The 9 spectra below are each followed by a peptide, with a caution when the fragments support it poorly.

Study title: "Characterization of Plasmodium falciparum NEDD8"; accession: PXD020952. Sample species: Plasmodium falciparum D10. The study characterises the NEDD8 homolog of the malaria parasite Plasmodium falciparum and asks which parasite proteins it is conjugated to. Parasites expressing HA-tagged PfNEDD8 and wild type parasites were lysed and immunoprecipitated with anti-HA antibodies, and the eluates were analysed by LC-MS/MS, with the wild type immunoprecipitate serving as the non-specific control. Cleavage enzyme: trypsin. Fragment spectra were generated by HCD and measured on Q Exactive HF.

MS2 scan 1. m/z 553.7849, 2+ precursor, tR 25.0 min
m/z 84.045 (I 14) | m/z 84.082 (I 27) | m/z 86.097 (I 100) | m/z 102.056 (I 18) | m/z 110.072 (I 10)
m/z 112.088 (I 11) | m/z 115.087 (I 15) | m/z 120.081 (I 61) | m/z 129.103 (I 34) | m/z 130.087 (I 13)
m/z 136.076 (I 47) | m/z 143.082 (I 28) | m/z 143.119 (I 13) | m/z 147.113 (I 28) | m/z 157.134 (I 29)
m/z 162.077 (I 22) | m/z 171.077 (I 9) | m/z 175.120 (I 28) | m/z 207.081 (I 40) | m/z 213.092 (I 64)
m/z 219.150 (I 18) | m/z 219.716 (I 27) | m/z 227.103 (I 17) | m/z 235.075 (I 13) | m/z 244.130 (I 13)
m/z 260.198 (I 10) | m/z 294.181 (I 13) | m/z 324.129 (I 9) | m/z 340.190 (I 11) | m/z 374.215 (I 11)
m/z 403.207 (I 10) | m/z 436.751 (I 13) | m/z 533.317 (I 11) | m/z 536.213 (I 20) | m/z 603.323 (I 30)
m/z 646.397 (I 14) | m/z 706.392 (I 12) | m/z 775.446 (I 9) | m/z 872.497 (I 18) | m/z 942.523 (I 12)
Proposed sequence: M[Oxidation]SPELC[Propionamide]VLK
Posterior probability: 75%
Not ruled out: anything else, probability 25%
What each peak is: {"86.097": "immonium L/I", "207.081": "a2", "129.103": "y1-H2O", "147.113": "y1", "84.082": "immonium K-NH3", "872.497": "y7", "102.056": "immonium E", "84.045": "immonium E-H2O", "646.397": "y5", "235.075": "b2", "130.087": "y1-NH3", "436.751": "y7++", "533.317": "y4", "340.190": "int(PEL)", "260.198": "y2", "775.446": "y6", "171.077": "b2-CH4SO"}

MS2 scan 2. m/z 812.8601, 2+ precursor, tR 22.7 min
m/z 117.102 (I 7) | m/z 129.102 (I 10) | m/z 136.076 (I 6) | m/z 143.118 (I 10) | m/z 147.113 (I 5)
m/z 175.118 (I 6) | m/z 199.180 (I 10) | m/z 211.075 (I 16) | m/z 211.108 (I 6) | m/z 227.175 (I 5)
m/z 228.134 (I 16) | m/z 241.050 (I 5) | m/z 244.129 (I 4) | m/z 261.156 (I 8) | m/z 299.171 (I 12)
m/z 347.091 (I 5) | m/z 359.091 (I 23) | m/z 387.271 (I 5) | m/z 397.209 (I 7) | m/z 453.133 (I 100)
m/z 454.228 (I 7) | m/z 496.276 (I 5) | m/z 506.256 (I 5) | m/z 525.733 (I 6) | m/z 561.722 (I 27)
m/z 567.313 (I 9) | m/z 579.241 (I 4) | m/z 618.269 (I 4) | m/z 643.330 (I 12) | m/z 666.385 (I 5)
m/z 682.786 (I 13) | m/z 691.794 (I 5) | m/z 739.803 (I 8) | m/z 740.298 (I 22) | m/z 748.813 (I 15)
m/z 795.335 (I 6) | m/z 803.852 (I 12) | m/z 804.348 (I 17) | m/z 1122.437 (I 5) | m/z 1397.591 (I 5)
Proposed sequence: VQALEEANNDLENK with a calcium ion in place of two protons (+37.947 Da) (unlocalised)
Posterior probability: 40%
Not ruled out: anything else, probability 60%
What each peak is: {"804.348": "precursor-NH3++", "228.134": "b2", "803.852": "precursor-H2O++", "299.171": "b3", "129.102": "y1-H2O", "261.156": "y2", "211.108": "b2-NH3", "1397.591": "y12", "1122.437": "b10", "147.113": "y1", "244.129": "y2-NH3"}

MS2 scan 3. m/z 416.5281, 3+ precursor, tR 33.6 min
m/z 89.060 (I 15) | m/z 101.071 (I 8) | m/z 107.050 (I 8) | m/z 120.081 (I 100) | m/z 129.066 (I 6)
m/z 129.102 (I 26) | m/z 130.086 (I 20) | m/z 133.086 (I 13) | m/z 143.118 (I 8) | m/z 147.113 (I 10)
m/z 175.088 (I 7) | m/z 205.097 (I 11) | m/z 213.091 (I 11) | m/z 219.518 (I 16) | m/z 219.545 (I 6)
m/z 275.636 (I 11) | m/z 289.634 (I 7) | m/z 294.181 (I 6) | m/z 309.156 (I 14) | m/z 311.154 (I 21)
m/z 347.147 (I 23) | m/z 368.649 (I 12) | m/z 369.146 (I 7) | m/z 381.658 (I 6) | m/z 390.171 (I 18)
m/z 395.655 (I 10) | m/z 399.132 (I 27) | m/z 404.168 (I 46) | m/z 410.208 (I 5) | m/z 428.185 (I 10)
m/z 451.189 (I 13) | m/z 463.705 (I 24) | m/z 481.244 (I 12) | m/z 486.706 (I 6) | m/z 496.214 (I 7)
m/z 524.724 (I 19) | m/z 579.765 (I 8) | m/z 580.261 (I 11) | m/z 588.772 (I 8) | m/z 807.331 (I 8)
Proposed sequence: AGLALNDNFFK plus a calcium ion in place of two protons (+37.947 Da), site not determined
Posterior probability: 90%
What each peak is: {"120.081": "immonium F", "129.102": "y1-H2O", "130.086": "y1-NH3", "580.261": "y10-NH3++", "147.113": "y1", "101.071": "a2", "807.331": "b8", "588.772": "y10++", "579.765": "y10-H2O++", "294.181": "y2", "129.066": "b2"}

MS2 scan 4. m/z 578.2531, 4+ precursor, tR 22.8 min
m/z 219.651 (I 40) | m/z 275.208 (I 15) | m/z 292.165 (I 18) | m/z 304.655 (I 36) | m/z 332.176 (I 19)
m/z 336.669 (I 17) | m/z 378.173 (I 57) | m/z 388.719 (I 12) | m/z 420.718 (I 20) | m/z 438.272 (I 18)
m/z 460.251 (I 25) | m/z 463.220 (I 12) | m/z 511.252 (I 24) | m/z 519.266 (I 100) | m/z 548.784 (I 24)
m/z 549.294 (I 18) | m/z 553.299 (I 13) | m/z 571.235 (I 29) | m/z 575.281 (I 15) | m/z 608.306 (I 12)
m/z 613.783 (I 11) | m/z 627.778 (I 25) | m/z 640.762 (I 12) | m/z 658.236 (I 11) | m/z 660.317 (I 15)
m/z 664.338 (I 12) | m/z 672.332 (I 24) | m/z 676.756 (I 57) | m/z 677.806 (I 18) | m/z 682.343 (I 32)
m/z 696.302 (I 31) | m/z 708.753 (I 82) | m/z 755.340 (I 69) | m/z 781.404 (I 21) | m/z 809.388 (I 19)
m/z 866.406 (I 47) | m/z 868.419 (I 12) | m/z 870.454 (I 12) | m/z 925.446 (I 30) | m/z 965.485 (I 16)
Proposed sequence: not identified

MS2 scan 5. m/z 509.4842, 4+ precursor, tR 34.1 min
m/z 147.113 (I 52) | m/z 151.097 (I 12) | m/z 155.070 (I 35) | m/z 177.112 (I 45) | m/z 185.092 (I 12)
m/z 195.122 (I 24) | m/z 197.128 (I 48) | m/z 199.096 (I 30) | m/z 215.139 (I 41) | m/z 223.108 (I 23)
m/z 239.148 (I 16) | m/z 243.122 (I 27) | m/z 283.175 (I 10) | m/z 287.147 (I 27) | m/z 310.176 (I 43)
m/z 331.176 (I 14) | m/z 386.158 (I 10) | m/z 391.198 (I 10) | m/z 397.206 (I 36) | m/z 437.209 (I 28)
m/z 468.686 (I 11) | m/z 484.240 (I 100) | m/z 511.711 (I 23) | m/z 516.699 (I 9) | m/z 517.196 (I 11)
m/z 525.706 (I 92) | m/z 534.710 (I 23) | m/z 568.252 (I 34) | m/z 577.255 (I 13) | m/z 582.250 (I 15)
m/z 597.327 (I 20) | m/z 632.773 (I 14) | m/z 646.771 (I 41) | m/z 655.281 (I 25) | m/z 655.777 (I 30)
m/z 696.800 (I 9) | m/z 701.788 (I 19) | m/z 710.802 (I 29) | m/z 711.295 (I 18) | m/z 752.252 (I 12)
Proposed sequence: ELTTEIDNNIEQISSYK + a potassium ion in place of a proton (+37.956 Da) (site open)
Posterior probability: 40%
Not ruled out: anything else, probability 60%
What each peak is: {"484.240": "y4", "147.113": "y1", "310.176": "y2", "215.139": "a2", "397.206": "y3", "597.327": "y5"}

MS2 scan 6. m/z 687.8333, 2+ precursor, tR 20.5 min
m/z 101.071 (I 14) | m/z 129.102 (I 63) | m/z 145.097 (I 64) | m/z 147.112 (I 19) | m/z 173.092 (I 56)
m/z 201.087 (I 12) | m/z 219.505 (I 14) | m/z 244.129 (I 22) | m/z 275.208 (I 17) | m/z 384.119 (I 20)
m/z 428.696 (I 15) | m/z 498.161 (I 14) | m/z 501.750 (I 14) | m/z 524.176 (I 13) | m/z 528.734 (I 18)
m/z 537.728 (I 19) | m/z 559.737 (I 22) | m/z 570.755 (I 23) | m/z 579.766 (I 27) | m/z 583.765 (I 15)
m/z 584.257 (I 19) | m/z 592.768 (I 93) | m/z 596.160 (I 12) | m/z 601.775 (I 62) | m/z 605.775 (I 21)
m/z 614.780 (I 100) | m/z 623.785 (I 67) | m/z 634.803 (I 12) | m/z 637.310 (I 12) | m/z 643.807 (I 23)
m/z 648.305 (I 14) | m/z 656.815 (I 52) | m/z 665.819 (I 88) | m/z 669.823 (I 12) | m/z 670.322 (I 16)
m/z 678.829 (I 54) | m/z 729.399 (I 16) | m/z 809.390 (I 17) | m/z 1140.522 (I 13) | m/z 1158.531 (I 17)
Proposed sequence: TAAENDFVTLKK and a calcium ion in place of two protons (+37.947 Da), position not fixed by the fragments
Posterior probability: 90%
Protein: Keratin, type II cytoskeletal 2 epidermal (KRT2, P35908) | Species: Homo sapiens
What each peak is: {"614.780": "b11++", "145.097": "a2", "129.102": "y1-H2O", "173.092": "b2", "678.829": "precursor-H2O++", "244.129": "b3", "605.775": "b11-H2O++", "147.112": "y1", "275.208": "y2", "501.750": "y8++", "637.310": "y11++"}

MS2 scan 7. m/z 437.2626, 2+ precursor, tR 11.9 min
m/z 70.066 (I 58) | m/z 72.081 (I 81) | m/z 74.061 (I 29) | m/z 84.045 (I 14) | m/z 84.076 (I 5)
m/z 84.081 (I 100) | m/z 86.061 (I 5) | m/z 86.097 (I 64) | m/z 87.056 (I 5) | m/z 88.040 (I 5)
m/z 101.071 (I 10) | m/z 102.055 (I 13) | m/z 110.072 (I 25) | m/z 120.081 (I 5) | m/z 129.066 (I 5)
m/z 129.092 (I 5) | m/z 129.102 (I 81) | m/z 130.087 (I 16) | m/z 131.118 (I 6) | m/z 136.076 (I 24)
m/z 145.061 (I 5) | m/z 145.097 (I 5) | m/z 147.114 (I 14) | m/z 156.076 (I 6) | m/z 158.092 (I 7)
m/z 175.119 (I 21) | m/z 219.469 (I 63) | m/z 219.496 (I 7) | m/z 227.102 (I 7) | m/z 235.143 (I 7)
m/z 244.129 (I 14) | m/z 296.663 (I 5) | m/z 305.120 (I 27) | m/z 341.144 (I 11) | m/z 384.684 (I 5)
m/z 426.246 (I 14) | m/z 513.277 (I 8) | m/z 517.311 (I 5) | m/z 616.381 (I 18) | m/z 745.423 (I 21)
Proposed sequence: KEVQTLR
Posterior probability: 75%
Not ruled out: anything else, probability 25%
What each peak is: {"84.081": "immonium K-NH3", "72.081": "immonium V", "86.097": "immonium L/I", "74.061": "immonium T", "175.119": "y1", "745.423": "y6", "616.381": "y5", "84.045": "immonium E-H2O", "102.055": "immonium E", "101.071": "immonium Q", "158.092": "y1-NH3", "517.311": "y4"}

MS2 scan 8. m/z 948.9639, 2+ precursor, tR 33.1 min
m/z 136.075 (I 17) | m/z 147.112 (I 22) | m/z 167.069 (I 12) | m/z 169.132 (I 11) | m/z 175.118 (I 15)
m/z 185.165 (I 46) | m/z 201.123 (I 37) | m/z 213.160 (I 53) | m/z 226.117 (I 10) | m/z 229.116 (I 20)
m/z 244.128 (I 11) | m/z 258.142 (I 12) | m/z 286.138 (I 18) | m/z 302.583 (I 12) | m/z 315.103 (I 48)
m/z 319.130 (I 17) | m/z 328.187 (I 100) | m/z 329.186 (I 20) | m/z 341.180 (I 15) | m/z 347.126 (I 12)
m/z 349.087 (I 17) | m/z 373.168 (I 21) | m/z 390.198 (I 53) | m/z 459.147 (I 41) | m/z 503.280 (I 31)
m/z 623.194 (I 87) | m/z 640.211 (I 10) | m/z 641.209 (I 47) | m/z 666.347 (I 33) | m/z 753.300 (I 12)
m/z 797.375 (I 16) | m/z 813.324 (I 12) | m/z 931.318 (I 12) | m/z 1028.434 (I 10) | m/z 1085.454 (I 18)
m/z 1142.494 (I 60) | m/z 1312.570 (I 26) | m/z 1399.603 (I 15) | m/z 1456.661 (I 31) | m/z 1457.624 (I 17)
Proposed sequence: VLDIGSGLGGGC[Propionamide]MYINEK
Posterior probability: 70%
Not ruled out: anything else, probability 30%
What each peak is: {"328.187": "b3", "1142.494": "y10", "390.198": "y3", "213.160": "b2", "185.165": "a2", "201.123": "int(LD-CO)", "666.347": "y5", "1456.661": "y14", "503.280": "y4", "147.112": "y1", "373.168": "y3-NH3", "229.116": "int(LD)", "1085.454": "y9", "286.138": "int(DIG)", "136.075": "immonium Y", "797.375": "y6", "258.142": "y2-H2O", "1028.434": "y8"}

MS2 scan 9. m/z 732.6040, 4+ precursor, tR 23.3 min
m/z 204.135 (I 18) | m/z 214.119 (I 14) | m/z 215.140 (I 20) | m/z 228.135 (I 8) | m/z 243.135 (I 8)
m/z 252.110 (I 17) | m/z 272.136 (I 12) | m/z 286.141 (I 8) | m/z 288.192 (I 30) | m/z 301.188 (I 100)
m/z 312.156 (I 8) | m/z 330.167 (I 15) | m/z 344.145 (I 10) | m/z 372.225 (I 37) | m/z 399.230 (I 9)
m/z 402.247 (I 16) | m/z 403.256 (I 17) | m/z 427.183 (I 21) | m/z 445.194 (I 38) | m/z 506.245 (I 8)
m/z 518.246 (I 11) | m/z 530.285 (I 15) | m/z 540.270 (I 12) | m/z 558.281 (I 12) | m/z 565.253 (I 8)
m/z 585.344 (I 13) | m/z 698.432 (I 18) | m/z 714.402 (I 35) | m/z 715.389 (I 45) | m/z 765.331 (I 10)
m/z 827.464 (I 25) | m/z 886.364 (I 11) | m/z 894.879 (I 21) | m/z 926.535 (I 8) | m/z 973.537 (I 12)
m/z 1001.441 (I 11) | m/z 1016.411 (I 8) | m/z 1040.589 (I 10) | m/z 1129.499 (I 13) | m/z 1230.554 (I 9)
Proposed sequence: NHKEEM[Dioxidation]SQLTGQNSGDVNVEINVAPGK
Posterior probability: 85%
Not ruled out: anything else, probability 15%
Monoisotopic mass: 2926.3727 Da | Precursor error: +4.9 ppm | Protein: Keratin, type I cytoskeletal 9 (KRT9, P35527) | Species: Homo sapiens
What each peak is: {"301.188": "y3", "372.225": "y4", "827.464": "y8", "894.879": "b16++", "215.140": "int(LT)", "204.135": "y2", "252.110": "b2", "214.119": "int(VN)", "585.344": "y6", "1129.499": "b9", "886.364": "b16-NH3++", "1001.441": "b18++", "1040.589": "y10", "765.331": "b13++", "1230.554": "b10", "1016.411": "b8", "565.253": "b9++", "228.135": "int(IN)", "243.135": "int(EI)", "926.535": "y9"}